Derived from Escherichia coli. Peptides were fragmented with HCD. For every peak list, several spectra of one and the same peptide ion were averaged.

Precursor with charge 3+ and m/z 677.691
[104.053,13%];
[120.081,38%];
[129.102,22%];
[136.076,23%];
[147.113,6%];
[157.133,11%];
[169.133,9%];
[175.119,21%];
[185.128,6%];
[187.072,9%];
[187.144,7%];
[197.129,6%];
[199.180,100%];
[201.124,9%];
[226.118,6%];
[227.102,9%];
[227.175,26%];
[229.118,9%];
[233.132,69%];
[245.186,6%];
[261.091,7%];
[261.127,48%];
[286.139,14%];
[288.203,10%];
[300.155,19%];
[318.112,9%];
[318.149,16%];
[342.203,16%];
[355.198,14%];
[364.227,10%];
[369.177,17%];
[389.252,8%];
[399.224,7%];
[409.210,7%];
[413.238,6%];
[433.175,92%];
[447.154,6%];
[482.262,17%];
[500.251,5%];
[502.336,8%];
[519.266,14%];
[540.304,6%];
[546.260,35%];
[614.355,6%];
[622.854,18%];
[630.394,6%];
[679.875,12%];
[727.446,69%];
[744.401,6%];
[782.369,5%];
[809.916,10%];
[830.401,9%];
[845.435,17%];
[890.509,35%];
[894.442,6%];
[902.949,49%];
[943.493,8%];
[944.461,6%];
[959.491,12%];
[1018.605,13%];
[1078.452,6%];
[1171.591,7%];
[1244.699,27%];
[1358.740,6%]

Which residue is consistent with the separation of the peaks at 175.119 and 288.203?
The peaks are 113.084 apart, matching leucine or isoleucine (L/I) with residue mass 113.084.

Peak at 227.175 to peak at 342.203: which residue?
The distance between the peaks is 115.028, which fits the residue mass of aspartate (D), 115.027.

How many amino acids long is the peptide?
It has 17 residues.

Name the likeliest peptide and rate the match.
LLDAMENPEKYPQLTIR
Confidence: confident

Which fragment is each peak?
199.18 a2, 233.13 internal YP-28, 727.45 y6, 902.95 y15^2+, 261.13 internal YP, 890.51 y7, 1244.70 y10, 227.18 b2, 136.08 Imm-Y, 175.12 y1, 300.16 internal LDA, 622.85 y10^2+, 845.44 y14^2+, 342.20 b3, 355.20 internal PEK, 1018.61 y8, 104.05 Imm-M, 679.88 y11^2+, 959.49 y16^2+, 809.92 y13^2+, 288.20 y2, 364.23 y6^2+, 229.12 internal LD, 201.12 internal LD-28, 318.11 internal DAM, 227.10 internal PE, 187.07 internal DA, 502.34 y4, 389.25 y3, 261.09 internal ME, 413.24 b4, 630.39 y5, 894.44 y15-17^2+, 447.15 internal DAME, 226.12 internal PQ, 744.40 y12^2+, 1358.74 y11